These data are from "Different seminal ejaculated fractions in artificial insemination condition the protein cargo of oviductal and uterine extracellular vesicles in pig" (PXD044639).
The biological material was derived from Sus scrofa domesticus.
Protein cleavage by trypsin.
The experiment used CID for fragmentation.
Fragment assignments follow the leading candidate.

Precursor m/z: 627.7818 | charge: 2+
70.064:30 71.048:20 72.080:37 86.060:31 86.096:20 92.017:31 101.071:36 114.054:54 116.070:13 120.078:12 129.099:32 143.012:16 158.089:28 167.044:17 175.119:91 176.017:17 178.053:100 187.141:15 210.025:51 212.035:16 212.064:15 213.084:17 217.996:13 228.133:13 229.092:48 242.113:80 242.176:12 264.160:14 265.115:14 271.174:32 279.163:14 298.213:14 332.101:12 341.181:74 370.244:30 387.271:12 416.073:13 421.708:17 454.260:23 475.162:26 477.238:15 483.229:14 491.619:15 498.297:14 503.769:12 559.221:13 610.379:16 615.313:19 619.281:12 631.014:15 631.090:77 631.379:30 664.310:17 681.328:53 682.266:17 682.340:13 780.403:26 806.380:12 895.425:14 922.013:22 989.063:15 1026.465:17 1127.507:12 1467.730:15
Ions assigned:
| m/z | ion |
|---|---|
| 175.119 | y1 |
| 477.238 | y5 |
| 681.328 | y7 |
| 780.403 | y8 |
| 895.425 | y9 |
| 1026.465 | y10 |
| 229.092 | b2 |
| 475.162 | b4 |
| 664.310 | y7-NH3 |
| 212.064 | b2-NH3 |
| 72.080 | immonium V |
| 120.078 | immonium F |
Candidates, best first:
* NNMDVGFGSGTR	high
Molecular formula: C50H79N17O19S; Theoretical neutral mass: 1253.5459 Da; Precursor error: +2.5 ppm; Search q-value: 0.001; Precursor neutral mass: 1253.549 Da; Order not shown by the fragments: G6-F7, G8-T11